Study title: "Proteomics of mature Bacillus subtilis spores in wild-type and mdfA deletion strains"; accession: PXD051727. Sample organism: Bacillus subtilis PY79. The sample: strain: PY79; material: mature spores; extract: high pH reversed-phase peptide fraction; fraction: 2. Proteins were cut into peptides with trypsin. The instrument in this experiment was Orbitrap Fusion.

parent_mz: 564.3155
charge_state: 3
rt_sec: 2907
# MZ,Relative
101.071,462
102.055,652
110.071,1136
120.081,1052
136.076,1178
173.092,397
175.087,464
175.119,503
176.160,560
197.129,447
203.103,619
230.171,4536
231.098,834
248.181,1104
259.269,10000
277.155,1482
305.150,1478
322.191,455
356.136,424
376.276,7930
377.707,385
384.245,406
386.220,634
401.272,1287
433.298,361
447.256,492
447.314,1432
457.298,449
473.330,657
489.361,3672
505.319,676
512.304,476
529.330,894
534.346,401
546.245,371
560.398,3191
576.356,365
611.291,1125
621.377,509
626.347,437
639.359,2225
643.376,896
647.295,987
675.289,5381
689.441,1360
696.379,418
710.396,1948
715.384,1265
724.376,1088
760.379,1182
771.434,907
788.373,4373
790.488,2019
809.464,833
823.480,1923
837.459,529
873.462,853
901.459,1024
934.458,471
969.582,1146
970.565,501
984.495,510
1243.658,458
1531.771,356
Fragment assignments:
  376.276 y1 +K[TMT6plex]
  489.361 y2 +L
  560.398 y3 +A
  689.441 y4 +E
  790.488 y5 +T
  546.245 b4
  675.289 b5 +E
  788.373 b6 +L
  901.459 b7 +I
  611.291 b5-CH4SO
  724.376 b6-CH4SO
  837.459 b7-CH4SO
  984.495 b8-H2O
  647.295 a5
  760.379 a6
  873.462 a7
  101.071 imm Q
  102.055 imm E
  230.171 cleaved tag
Rank 1: M[Oxidation]NRQELITEALK[TMT6plex] [99%]
Modified residues: oxidation on M1 and a TMT 6/10/11-plex tag on K12; Theoretical neutral mass: 1689.9286 Da; Error: -2.3 ppm; Precursor neutral mass: 1689.925 Da